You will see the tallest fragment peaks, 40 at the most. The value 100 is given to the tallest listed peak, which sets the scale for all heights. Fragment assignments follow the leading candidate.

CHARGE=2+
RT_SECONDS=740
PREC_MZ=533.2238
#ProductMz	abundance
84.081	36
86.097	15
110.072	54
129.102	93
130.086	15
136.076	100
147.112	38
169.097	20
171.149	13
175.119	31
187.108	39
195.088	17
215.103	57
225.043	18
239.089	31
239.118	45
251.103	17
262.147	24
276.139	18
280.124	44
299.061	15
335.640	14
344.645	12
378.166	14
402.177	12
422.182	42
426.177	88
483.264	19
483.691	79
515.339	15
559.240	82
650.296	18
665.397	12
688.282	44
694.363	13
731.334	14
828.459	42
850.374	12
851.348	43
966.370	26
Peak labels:
mz,ion
175.119,y1
262.147,y2
422.182,y3
559.240,y4
280.124,y4^2
688.282,y5
344.645,y5^2
851.348,y6
426.177,y6^2
966.370,y7
483.691,y7^2
215.103,b2
378.166,b3
335.640,y5-H2O^2
187.108,a2
110.072,imm. H
136.076,imm. Y
Suggested sequence: VDYEHC[Carbamidomethyl]SR [99%]
Chemical formula: C43H64N14O16S
Theoretical neutral mass: 1064.4345 Da
Precursor mass error: -1.4 ppm
Backbone bonds with an ion: 7 of 7
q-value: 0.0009
Taxon: Homo sapiens
Precursor neutral mass: 1064.433 Da

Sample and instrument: Cleaved with trypsin.